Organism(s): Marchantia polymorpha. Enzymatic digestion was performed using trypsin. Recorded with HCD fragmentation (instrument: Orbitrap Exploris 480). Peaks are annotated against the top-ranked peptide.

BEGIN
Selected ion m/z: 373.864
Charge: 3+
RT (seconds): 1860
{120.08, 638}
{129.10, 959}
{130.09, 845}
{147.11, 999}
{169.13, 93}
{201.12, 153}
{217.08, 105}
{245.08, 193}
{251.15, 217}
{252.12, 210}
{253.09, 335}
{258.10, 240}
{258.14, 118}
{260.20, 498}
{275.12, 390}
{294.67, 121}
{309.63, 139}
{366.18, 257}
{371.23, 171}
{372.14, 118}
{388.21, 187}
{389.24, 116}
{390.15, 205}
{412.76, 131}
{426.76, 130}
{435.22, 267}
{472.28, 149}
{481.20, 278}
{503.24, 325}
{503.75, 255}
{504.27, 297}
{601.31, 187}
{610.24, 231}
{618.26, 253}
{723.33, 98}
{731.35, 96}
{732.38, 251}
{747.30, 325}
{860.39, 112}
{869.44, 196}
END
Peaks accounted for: y1 +K = 147.11, y2 +L = 260.20, y3 +E = 389.24, y4 +D = 504.27, y6 +DL = 732.38, y7 +H = 869.44, y7++ = 435.22, y8++ +H = 503.75, b2 +IH = 251.15, b3 +H = 388.21, b4 +D = 503.24, b4++ = 252.12, b6 +LD = 731.35, b6++ = 366.18, b7 +E = 860.39, y1-H2O = 129.10, y1-NH3 = 130.09, y3-H2O = 371.23, int(DE-CO) = 217.08, int(DE) = 245.08, int(HD) = 253.09, int(HH) = 275.12, int(HHD) = 390.15, int(HDLD) = 481.20
Match: IHHDLDELK 0.99
Share of listed intensity explained: 71% | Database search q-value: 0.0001